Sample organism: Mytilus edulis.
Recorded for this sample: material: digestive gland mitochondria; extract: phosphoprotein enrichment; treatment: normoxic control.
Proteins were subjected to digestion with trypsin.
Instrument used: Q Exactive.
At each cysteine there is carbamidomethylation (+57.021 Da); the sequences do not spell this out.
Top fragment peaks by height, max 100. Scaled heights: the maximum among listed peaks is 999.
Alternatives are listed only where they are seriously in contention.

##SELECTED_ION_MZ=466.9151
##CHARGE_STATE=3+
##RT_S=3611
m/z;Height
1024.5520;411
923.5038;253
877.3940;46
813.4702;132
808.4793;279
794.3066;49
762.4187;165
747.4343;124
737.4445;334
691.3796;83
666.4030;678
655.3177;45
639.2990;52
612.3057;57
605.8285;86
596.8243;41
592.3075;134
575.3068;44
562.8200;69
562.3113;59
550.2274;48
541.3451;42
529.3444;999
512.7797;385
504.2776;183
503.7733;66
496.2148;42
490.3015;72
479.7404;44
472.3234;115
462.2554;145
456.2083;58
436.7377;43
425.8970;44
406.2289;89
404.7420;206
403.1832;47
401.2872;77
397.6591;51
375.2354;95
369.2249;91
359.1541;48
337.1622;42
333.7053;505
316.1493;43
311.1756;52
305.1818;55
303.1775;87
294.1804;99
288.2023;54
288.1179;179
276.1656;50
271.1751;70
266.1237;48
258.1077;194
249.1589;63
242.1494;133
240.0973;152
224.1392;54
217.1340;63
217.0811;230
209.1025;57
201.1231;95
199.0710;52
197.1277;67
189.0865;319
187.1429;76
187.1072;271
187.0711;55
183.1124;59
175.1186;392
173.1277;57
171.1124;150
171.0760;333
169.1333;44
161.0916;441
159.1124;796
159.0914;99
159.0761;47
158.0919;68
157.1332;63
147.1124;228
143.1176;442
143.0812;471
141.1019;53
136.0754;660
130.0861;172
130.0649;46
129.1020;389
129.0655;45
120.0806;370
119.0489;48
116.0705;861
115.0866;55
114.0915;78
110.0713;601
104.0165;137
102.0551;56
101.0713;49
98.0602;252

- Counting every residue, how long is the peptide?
  Residues: 14.

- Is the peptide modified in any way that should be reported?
  No reportable modification.

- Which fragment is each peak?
  175.1186: y1 +R
288.2023: y2 +L
401.2872: y3 +L
472.3234: y4 +A
529.3444: y5 +G
666.4030: y6 +H
333.7053: y6^2
737.4445: y7 +A
369.2249: y7^2
808.4793: y8 +A
404.7420: y8^2
923.5038: y9 +D
462.2554: y9^2
1024.5520: y10 +T
512.7797: y10^2
562.3113: y11^2 +V
605.8285: y12^2 +S
189.0865: b2 +ST
158.0919: y1-NH3
271.1751: y2-NH3
503.7733: y10-H2O^2
596.8243: y12-H2O^2
171.0760: b2-H2O
258.1077: b3-H2O
161.0916: a2
101.0713: int. GA-CO
115.0866: int. AA-CO
129.0655: int. GA
143.0812: int. AA
159.0761: int. DA-CO
159.1124: int. SV-CO
173.1277: int. VT-CO
183.1124: int. VT-H2O
187.0711: int. DA
187.1072: int. SV
199.0710: int. TD-H2O
201.1231: int. VT
209.1025: int. AH
217.0811: int. TD
242.1494: int. GAL
266.1237: int. AHG
288.1179: int. TDA
316.1493: int. VTD
337.1622: int. AAHG
359.1541: int. TDAA
403.1832: int. SVTD
110.0713: Imm-H

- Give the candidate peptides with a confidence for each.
  STSVTDAAHGALLR
Match confidence: 99%

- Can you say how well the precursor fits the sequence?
  -2.0 ppm, based on a calculated m/z of 466.9160.

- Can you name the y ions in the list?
  y1, y2, y3, y4, y5, y6, y7, y8, y9, y10, y11 and y12.

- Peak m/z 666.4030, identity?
  m/z 666.4030 corresponds to y6, i.e. the last 6 residues (HGALLR), charge 1+.

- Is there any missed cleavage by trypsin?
  Zero.